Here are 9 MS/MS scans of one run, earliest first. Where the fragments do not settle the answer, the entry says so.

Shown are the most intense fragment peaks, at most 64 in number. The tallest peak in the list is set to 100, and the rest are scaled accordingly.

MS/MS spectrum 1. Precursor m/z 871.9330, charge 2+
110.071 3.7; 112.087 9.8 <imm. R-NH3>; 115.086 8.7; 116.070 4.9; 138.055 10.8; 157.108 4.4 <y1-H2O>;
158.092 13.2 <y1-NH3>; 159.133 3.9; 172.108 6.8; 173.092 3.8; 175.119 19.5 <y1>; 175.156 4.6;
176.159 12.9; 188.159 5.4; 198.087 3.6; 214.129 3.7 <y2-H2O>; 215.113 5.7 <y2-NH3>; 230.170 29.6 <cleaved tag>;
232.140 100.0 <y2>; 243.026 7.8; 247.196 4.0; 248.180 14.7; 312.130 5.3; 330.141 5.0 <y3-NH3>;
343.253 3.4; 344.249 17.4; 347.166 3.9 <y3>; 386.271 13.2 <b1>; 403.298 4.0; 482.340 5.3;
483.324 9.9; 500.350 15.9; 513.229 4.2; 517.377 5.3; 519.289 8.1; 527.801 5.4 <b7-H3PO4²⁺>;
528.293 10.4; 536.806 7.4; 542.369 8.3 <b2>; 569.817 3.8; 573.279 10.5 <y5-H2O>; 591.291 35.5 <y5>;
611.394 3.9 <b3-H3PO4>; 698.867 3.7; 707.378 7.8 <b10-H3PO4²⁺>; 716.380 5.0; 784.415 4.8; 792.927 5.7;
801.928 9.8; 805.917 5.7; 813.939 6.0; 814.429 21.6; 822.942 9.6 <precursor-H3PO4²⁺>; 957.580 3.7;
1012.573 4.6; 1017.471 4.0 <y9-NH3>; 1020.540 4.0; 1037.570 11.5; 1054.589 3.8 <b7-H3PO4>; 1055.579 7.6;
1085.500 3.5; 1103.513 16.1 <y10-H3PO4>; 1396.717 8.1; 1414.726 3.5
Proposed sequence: [TMT6plex]-RRS[Phospho]NTLDIMDGR
Assignment confidence: 0.80
Other possibilities: [TMT6plex]-RRSNT[Phospho]LDIMDGR [0.15]
The doubt is over which residue is modified.
Species: Homo sapiens; Neutral mass: 1741.851 Da

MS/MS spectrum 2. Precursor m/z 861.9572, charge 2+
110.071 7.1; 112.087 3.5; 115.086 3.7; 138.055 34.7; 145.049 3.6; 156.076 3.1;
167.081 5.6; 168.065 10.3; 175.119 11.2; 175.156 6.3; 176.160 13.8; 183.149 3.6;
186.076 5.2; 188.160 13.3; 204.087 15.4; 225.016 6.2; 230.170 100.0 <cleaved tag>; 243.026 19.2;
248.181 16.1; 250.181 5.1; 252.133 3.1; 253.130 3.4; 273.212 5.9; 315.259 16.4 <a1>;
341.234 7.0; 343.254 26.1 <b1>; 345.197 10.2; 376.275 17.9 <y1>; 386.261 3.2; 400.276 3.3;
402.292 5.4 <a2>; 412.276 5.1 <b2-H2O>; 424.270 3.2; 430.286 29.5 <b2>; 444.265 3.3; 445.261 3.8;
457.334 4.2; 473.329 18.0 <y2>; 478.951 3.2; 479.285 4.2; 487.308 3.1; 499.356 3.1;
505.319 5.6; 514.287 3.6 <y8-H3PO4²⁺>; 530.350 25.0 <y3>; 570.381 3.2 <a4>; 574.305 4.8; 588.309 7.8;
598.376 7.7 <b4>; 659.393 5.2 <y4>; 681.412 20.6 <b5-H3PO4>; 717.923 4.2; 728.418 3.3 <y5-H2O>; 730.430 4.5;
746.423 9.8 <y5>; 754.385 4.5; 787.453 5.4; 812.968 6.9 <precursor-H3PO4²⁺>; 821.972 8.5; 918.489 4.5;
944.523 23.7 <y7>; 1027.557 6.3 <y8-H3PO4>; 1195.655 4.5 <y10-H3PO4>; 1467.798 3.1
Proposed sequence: [TMT6plex]-LSPAT[Phospho]PTSEGPK[TMT6plex]
Assignment confidence: 0.99
Modifications: a TMT 6/10/11-plex tag on the N-terminus, phosphorylation on T5 and a TMT 6/10/11-plex tag on K12; Cleavages seen: 9 of 11; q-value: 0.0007; Species: Homo sapiens; Neutral mass: 1721.900 Da

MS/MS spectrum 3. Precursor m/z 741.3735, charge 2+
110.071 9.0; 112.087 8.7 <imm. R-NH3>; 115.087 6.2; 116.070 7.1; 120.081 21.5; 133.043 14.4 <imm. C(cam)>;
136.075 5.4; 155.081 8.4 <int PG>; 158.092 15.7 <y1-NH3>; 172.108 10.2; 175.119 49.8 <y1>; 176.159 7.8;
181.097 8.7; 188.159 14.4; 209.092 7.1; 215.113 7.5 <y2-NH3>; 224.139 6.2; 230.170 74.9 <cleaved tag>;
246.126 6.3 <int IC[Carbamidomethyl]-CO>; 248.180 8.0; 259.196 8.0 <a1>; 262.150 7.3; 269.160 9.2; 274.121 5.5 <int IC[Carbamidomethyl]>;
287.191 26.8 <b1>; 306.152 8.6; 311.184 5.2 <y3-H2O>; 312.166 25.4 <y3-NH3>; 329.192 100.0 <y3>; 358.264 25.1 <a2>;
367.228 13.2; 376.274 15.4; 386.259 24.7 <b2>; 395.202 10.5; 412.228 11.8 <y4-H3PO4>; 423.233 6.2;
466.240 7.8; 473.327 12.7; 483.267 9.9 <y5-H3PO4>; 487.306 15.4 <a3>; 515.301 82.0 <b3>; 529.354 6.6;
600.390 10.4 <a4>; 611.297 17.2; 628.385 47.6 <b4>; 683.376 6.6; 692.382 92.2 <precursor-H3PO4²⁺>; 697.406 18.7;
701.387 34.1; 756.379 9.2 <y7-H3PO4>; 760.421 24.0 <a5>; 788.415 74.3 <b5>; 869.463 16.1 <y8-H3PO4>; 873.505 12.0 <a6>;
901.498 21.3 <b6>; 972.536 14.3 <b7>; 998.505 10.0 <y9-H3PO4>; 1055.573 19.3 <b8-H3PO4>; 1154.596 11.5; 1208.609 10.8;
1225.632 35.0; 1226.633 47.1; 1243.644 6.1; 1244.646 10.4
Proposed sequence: [TMT6plex]-GVEIC[Carbamidomethyl]IAT[Phospho]PGR
Assignment confidence: 0.99
Modifications: a TMT 6/10/11-plex tag on the N-terminus, carbamidomethylation on C5 and phosphorylation on T8; Cleavages seen: 9 of 10; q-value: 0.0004; Neutral mass: 1480.732 Da

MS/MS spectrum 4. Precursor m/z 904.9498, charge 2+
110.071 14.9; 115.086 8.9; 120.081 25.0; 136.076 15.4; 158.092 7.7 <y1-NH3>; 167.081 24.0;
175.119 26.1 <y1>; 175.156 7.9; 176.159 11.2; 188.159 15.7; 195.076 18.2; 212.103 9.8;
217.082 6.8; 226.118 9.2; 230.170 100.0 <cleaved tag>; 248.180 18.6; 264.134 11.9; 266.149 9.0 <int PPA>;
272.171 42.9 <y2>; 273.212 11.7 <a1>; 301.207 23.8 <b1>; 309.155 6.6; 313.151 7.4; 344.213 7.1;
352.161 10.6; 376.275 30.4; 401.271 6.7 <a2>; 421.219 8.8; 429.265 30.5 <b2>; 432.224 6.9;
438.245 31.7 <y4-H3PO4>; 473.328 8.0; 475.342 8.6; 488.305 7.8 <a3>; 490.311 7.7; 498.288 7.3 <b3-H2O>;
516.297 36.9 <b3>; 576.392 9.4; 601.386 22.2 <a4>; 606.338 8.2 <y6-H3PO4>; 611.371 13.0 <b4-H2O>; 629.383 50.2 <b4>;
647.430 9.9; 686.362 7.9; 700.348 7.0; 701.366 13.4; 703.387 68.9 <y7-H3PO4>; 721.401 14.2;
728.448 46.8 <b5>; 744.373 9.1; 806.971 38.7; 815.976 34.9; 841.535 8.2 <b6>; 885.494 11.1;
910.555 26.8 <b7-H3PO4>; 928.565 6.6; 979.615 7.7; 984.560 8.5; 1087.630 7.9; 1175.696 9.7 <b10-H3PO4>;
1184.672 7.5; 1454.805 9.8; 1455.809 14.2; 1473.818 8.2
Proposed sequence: [TMT6plex]-AQSLVIS[Phospho]PPAPS[Phospho]PR
Assignment confidence: 0.99
Modifications: a TMT 6/10/11-plex tag on the N-terminus, phosphorylation on S7 and phosphorylation on S12; Cleavages seen: 8 of 13; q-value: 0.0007; Species: Homo sapiens; Neutral mass: 1807.885 Da

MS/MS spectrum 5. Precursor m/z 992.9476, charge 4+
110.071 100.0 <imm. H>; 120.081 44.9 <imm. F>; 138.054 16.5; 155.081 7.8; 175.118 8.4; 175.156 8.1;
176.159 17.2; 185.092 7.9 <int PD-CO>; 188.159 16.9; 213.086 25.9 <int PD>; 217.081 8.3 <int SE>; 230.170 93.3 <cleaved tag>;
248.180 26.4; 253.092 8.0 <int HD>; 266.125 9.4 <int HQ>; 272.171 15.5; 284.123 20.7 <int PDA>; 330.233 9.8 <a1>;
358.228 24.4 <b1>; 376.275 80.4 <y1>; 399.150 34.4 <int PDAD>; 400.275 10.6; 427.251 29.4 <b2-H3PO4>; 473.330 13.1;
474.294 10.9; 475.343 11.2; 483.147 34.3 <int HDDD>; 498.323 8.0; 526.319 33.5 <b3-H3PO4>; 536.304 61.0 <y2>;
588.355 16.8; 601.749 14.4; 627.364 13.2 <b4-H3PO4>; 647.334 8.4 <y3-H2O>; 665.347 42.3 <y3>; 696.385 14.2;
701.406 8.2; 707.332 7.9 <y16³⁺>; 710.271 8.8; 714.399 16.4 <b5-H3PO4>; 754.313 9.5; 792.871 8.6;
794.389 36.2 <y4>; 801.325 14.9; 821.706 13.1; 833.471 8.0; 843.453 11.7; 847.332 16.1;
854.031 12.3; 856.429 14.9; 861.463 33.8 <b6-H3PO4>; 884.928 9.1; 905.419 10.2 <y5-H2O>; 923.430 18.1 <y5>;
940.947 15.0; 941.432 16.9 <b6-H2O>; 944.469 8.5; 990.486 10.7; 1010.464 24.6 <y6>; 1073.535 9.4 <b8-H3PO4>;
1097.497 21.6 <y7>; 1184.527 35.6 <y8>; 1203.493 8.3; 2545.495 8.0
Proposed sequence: [TMT6plex]-QS[Phospho]VTSFPDADAFHHQVHDDDLLSSSEEEC[Carbamidomethyl]K[TMT6plex]
Assignment confidence: 0.99
Modifications: a TMT 6/10/11-plex tag on the N-terminus, phosphorylation on S2, carbamidomethylation on C29 and a TMT 6/10/11-plex tag on K30; Cleavages seen: 10 of 29; Species: Homo sapiens; Neutral mass: 3967.761 Da

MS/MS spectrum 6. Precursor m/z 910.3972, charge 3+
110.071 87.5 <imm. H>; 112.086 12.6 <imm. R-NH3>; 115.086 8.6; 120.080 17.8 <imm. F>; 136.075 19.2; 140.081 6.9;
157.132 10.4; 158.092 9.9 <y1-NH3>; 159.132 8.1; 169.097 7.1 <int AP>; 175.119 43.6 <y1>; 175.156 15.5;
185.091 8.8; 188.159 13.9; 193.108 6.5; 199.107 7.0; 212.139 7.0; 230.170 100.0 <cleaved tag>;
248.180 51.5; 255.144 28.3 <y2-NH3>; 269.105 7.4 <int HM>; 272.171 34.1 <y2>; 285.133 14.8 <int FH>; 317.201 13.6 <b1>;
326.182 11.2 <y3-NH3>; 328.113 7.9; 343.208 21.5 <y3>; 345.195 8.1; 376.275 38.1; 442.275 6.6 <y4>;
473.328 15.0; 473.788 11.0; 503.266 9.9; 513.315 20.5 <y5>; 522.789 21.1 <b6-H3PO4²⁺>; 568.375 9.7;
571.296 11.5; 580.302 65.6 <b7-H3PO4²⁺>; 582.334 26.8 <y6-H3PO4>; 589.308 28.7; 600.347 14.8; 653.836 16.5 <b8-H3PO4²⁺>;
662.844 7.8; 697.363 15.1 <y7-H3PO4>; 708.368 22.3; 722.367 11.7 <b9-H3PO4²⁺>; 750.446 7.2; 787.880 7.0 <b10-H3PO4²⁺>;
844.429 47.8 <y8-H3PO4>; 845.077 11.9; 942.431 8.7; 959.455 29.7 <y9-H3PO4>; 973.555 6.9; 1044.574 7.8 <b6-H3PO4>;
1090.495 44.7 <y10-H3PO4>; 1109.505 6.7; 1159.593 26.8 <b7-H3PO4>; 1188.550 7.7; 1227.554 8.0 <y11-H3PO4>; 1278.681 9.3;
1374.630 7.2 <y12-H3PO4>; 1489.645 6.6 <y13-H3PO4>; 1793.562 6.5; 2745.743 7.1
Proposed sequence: [TMT6plex]-SK[TMT6plex]GES[Phospho]DDFHMDFDS[Phospho]AVAPR
Assignment confidence: 0.90
Other possibilities: [TMT6plex]-S[Phospho]K[TMT6plex]GESDDFHMDFDS[Phospho]AVAPR [0.10]
The doubt is over which residue is modified.
Modifications: a TMT 6/10/11-plex tag on the N-terminus, a TMT 6/10/11-plex tag on K2, phosphorylation on S5 and phosphorylation on S14; Cleavages seen: 6 of 18; Species: Homo sapiens; Neutral mass: 2728.170 Da

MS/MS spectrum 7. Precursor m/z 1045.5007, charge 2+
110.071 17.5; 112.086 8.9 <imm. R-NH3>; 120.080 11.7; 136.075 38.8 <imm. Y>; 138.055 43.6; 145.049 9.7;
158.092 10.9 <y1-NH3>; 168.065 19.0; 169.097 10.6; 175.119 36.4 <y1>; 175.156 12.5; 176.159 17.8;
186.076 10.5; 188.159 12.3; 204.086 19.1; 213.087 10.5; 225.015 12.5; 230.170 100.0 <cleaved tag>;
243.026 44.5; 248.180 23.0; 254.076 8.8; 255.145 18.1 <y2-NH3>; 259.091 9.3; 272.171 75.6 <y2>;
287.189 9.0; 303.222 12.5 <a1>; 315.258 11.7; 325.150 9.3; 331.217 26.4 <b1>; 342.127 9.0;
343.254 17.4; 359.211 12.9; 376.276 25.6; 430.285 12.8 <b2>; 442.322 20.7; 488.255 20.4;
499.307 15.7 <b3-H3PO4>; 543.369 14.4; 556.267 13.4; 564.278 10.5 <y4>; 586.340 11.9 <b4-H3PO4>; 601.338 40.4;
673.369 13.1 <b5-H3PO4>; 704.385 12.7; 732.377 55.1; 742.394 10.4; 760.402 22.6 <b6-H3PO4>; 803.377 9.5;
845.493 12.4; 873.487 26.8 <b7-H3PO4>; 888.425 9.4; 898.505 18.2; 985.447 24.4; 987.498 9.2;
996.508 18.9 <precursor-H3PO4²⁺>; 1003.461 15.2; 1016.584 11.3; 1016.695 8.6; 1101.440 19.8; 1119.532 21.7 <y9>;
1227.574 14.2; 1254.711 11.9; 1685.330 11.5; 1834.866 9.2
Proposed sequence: [TMT6plex]-TVS[Phospho]SSSLPSLEEYEPR
Assignment confidence: 0.65
Other possibilities: [TMT6plex]-TVSS[Phospho]SSLPSLEEYEPR [0.15]; [TMT6plex]-TVSSS[Phospho]SLPSLEEYEPR [0.10]; [TMT6plex]-TVSSSS[Phospho]LPSLEEYEPR [0.10]
The doubt is over which residue is modified.
Species: Homo sapiens; Neutral mass: 2088.987 Da

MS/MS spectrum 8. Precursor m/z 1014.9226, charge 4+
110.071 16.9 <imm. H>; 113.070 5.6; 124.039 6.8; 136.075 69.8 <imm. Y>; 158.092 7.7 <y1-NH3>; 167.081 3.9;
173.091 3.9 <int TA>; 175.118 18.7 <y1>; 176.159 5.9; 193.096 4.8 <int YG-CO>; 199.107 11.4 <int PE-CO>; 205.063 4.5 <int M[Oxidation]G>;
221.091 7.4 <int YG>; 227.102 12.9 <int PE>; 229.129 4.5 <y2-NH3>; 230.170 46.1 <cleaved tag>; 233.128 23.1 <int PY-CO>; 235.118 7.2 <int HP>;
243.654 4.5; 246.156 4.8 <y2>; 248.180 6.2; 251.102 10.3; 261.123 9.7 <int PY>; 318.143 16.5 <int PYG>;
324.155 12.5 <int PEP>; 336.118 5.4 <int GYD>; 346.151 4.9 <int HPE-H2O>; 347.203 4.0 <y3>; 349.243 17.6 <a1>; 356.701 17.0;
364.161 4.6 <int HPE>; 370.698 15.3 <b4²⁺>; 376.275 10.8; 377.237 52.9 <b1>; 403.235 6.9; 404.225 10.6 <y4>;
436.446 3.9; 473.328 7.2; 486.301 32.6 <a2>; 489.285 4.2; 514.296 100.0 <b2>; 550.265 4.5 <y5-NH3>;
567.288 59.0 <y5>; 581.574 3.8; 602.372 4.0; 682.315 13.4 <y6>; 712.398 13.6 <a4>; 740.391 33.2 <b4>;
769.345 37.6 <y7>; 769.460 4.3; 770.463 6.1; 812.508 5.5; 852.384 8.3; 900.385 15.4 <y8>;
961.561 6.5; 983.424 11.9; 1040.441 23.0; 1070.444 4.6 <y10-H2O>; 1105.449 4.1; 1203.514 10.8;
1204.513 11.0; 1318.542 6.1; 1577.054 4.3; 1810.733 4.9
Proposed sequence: [TMT6plex]-FHPEPYGLEDDQRS[Phospho]M[Oxidation]GYDDLDYGMMSDYGTAR
Assignment confidence: 0.30
Other possibilities: [TMT6plex]-FHPEPYGLEDDQRSM[Oxidation]GYDDLDY[Phospho]GMMSDYGTAR [0.25]; [TMT6plex]-FHPEPYGLEDDQRSM[Oxidation]GY[Phospho]DDLDYGMMSDYGTAR [0.15]; [TMT6plex]-FHPEPY[Phospho]GLEDDQRSM[Oxidation]GYDDLDYGMMSDYGTAR [0.10]; another sequence or form [0.20]
The doubt is over which residue is modified.
Species: Homo sapiens; Neutral mass: 4055.661 Da

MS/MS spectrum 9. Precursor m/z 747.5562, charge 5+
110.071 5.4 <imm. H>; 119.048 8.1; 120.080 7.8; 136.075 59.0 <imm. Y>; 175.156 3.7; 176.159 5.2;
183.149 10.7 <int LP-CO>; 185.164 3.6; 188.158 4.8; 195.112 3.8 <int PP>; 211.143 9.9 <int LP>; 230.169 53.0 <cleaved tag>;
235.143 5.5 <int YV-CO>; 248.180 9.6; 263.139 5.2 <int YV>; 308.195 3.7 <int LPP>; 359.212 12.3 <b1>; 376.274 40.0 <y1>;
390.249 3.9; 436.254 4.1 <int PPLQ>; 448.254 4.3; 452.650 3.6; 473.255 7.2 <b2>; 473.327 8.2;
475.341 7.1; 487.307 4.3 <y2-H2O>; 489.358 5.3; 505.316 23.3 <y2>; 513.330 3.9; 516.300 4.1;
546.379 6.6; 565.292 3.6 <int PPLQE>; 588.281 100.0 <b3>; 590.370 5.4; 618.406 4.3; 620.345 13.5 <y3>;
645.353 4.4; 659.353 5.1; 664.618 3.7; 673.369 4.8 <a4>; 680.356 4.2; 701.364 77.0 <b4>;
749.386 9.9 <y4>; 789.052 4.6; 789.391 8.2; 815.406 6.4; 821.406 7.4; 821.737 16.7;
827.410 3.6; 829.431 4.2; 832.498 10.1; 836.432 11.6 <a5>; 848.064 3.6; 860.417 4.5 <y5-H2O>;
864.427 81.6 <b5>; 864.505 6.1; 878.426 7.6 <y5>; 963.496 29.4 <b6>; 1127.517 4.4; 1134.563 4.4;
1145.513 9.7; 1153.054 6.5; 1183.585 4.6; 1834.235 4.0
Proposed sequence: [TMT6plex]-ENDLYVLPPLQEEEK[TMT6plex]HS[Phospho]S[Phospho]EEEDEK[TMT6plex]
Assignment confidence: 0.90
Modifications: a TMT 6/10/11-plex tag on the N-terminus, a TMT 6/10/11-plex tag on K15, phosphorylation on S17, phosphorylation on S18 and a TMT 6/10/11-plex tag on K24; Cleavages seen: 11 of 23; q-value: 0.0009; Species: Homo sapiens; Neutral mass: 3732.745 Da

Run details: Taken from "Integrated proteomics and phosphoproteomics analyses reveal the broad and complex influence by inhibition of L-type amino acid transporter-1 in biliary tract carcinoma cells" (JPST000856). The sample was taken from Homo sapiens. Sample conditions: strain: KKU-213; material: biliary tract cancer cells; extract: IMAC phosphopeptide enrichment. The protease here was trypsin. The instrument was Q Exactive.